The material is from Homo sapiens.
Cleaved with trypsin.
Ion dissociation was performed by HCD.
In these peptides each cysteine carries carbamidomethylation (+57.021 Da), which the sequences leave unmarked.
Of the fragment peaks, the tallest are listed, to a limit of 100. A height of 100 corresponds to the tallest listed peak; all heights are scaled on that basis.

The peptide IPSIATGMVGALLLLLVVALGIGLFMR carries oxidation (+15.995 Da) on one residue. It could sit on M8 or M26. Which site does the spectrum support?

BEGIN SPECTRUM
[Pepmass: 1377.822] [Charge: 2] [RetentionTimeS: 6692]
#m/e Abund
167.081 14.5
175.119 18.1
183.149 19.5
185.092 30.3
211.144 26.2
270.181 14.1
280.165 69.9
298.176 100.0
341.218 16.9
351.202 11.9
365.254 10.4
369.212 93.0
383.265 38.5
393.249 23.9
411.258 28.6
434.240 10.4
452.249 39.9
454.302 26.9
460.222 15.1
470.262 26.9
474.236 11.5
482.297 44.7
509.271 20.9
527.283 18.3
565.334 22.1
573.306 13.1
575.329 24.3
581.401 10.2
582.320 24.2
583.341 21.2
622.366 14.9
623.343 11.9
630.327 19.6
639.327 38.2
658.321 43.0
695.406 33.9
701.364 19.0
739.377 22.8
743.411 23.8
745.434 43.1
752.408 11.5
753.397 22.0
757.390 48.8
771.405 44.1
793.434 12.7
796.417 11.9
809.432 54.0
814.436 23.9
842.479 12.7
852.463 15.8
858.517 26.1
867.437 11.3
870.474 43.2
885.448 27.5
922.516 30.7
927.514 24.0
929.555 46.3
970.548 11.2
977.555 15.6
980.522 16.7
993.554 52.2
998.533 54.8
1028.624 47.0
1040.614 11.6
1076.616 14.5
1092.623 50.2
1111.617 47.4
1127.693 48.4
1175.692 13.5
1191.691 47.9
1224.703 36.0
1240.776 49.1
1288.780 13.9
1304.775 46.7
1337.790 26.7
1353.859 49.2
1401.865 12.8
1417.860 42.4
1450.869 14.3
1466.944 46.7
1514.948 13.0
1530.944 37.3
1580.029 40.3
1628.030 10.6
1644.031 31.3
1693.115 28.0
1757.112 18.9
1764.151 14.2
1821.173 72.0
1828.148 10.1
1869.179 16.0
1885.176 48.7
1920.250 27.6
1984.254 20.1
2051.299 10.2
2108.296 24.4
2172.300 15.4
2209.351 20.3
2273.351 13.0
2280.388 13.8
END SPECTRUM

Checked against y(7) at 809.432, y(9) at 993.554 and b(11) at 998.533: M26 fits, no fit for M8. The modification is located at M26, i.e. IPSIATGMVGALLLLLVVALGIGLFM[Oxidation]R.

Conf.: 99%
Identified fragments: 167.08 [internal PS-H2O], 175.12 [y(1)], 183.15 [a(2)], 185.09 [internal PS], 211.14 [b(2)], 270.18 [a(3)], 280.17 [b(3)-H2O], 298.18 [b(3)], 341.22 [internal VGAL], 369.21 [internal PSIA], 383.27 [a(4)], 393.25 [b(4)-H2O], 411.26 [b(4)], 454.30 [a(5)], 470.26 [internal PSIAT], 482.30 [b(5)], 527.28 [internal PSIATG], 565.33 [b(6)-H2O], 575.33 [y(5)-CH4SO], 583.34 [b(6)], 639.33 [y(5)], 743.41 [a(8)], 745.43 [y(7)-CH4SO], 752.41 [y(6)], 753.40 [b(8)-H2O], 771.41 [b(8)], 809.43 [y(7)], 842.48 [a(9)], 852.46 [b(9)-H2O], 858.52 [y(8)-CH4SO], 870.47 [b(9)], 922.52 [y(8)], 929.56 [y(9)-CH4SO], 980.52 [b(11)-H2O], 993.55 [y(9)], 998.53 [b(11)], 1028.62 [y(10)-CH4SO], 1092.62 [y(10)], 1111.62 [b(12)], 1127.69 [y(11)-CH4SO], 1191.69 [y(11)], 1224.70 [b(13)], 1240.78 [y(12)-CH4SO], 1304.78 [y(12)], 1337.79 [b(14)], 1353.86 [y(13)-CH4SO], 1417.86 [y(13)], 1450.87 [b(15)], 1466.94 [y(14)-CH4SO], 1530.94 [y(14)], 1580.03 [y(15)-CH4SO], 1644.03 [y(15)], 1693.12 [y(16)-CH4SO], 1757.11 [y(16)], 1764.15 [y(17)-CH4SO], 1821.17 [y(18)-CH4SO], 1828.15 [y(17)], 1885.18 [y(18)], 1920.25 [y(19)-CH4SO], 1984.25 [y(19)], 2108.30 [y(21)-CH4SO], 2172.30 [y(21)], 2209.35 [y(22)-CH4SO], 2273.35 [y(22)], 2280.39 [y(23)-CH4SO]